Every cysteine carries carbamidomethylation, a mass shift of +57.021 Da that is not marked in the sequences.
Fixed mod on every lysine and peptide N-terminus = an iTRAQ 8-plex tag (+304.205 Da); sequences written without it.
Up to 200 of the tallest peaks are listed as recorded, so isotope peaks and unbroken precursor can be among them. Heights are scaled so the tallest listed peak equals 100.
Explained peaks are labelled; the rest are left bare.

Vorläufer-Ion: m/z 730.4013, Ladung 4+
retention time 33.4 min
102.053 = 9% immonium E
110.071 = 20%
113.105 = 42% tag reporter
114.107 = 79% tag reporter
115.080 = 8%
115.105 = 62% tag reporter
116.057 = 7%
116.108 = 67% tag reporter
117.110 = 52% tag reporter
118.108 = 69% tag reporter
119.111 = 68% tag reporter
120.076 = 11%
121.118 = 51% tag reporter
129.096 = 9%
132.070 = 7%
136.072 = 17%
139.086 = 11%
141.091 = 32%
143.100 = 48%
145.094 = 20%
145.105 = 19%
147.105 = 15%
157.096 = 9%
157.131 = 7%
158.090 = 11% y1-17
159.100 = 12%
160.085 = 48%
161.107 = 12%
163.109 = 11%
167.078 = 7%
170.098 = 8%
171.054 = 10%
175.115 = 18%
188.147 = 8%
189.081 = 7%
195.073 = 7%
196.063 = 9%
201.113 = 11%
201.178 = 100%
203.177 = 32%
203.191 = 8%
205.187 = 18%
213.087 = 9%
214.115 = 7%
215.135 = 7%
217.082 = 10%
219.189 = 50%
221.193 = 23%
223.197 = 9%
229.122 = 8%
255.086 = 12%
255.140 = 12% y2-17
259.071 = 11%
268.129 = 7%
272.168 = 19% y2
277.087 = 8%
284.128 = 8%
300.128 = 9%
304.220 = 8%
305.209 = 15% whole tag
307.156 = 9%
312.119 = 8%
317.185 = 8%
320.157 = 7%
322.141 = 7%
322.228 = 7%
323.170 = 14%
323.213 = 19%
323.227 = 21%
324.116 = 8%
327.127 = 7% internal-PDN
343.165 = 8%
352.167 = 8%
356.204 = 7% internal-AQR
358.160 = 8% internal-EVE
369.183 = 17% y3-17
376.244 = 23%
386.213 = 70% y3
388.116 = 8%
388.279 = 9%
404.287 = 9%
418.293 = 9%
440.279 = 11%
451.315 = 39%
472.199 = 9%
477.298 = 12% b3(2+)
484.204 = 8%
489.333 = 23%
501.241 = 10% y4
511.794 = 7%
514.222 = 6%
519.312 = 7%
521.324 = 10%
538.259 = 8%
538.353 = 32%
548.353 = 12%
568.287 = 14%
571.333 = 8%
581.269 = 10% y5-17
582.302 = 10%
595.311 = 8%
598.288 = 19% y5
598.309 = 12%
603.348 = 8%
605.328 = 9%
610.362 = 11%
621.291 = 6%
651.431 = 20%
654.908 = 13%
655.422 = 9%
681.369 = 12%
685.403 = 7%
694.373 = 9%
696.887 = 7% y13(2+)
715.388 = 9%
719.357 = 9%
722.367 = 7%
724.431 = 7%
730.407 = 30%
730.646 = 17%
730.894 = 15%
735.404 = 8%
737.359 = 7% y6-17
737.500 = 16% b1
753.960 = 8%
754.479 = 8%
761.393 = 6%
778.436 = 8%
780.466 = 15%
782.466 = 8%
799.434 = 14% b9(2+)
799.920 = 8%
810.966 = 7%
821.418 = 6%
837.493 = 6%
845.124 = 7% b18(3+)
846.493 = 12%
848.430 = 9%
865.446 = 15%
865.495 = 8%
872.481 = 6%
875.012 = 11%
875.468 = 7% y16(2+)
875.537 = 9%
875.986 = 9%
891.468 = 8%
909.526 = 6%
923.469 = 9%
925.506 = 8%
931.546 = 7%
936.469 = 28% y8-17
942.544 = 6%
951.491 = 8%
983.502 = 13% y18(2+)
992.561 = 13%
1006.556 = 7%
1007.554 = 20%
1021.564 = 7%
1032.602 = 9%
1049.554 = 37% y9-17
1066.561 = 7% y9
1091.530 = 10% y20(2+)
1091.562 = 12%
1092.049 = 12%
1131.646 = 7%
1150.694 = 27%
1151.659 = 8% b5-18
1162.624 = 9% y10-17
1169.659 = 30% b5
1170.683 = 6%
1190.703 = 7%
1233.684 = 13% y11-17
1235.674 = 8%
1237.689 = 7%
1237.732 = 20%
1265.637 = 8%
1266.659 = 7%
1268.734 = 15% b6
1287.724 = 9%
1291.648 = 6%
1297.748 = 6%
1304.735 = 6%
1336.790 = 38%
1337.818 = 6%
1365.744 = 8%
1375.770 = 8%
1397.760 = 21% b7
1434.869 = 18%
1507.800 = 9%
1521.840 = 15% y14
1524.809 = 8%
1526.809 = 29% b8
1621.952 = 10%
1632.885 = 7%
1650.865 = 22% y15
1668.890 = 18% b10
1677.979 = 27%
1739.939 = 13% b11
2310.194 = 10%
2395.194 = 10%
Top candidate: KSESEVEEAAAIIAQRPDNPR - almost certain, 99%
PTMs: only the fixed ones
Molecular formula: C110[13C]14H208N36[15N]2O42
Error: +1.4 ppm
Explained intensity: 35%
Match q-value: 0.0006
Source protein: Drebrin (Dbn1, Q9QXS6)
Order taken from the database: S2-E3, S4-E5, I13-R16, P20-R21

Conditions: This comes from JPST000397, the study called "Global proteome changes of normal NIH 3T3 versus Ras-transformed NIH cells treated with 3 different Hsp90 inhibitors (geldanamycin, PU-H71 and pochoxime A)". The sample was obtained from Mus musculus. The sample: material: cultured fibroblast cells; time: 24 h treatment; medium: DMEM with 10% fetal bovine serum; mixed in run: normal NIH-3T3 and Ras-transformed NIH-3T3 cells treated with vehicle (DMSO), geldanamycin, PU-H71 or pochoxime A. Enzymatic digestion was performed using trypsin. Recorded on TripleTOF 5600.